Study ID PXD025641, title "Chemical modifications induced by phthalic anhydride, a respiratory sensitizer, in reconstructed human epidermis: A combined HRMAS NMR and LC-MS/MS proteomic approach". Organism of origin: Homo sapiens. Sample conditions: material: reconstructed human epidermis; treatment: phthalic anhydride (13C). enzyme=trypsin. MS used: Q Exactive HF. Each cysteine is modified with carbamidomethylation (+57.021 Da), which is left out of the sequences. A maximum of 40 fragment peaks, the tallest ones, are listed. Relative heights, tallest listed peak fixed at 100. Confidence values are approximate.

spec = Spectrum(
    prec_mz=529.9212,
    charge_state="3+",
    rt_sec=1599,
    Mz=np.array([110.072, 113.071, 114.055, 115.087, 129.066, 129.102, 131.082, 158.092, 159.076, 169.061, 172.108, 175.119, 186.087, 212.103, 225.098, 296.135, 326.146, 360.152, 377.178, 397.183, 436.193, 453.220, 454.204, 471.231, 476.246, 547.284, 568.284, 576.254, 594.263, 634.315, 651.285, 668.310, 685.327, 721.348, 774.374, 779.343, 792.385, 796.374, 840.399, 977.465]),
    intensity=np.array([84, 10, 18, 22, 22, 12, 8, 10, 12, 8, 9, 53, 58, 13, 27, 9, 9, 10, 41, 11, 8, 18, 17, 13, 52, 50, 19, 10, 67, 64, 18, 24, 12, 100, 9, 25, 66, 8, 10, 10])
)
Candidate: HSATGR[+0.9840]GQASSAVSDR
Assignment confidence: 0.90
Next best: none
Molecular formula: C61H102N24O26
Calculated monoisotopic mass: 1586.7397 Da
Share of listed intensity explained: 81%
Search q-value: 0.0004
Source protein: Filaggrin (FLG, P20930)
Protein's organism: Homo sapiens
Precursor neutral mass: 1586.742 Da
Fragment matches: 721.348 is y7 | 110.072 is Imm-H | 594.263 is b6-NH3 | 792.385 is y8 | 634.315 is y6 | 186.087 is int(GQ) | 175.119 is y1 | 476.246 is y4 | 547.284 is y5 | 377.178 is y3 | 225.098 is b2 | 779.343 is b8-NH3 | 668.310 is b7 | 651.285 is b7-NH3 | 454.204 is b5 | 159.076 is int(SA) | 397.183 is b4 | 360.152 is y3-NH3 | 977.465 is y10 | 158.092 is y1-NH3 | 326.146 is b7-NH3++ | 774.374 is y8-H2O | 296.135 is b3 | 796.374 is b8 | 436.193 is b5-H2O | 131.082 is int(SA-CO)